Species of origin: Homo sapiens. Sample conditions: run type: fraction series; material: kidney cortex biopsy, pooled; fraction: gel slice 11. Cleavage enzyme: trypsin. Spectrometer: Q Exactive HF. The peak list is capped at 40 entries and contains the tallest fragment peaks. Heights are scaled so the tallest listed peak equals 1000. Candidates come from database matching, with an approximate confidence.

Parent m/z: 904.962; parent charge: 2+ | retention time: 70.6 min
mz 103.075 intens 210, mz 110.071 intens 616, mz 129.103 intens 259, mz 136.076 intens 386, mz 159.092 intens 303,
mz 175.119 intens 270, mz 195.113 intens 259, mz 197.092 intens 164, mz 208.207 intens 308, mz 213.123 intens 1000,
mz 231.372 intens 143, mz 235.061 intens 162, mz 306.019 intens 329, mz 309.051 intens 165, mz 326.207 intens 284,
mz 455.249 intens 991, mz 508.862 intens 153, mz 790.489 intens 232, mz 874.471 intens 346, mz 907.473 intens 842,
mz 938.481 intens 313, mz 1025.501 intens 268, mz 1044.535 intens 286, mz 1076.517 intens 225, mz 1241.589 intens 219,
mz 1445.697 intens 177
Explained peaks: y1 = 175.119; y8 = 938.481; y9 = 1025.501; y11 = 1241.589; b2 = 213.123; b3 = 326.207; b4 = 455.249; y8-64 = 874.471; b2-18 = 195.113; imm. Y = 136.076
ID: [Acetyl]-IGIELTDSPYVVASM[Oxidation]R (confidence 0.35)
Precursor neutral mass: 1807.909 Da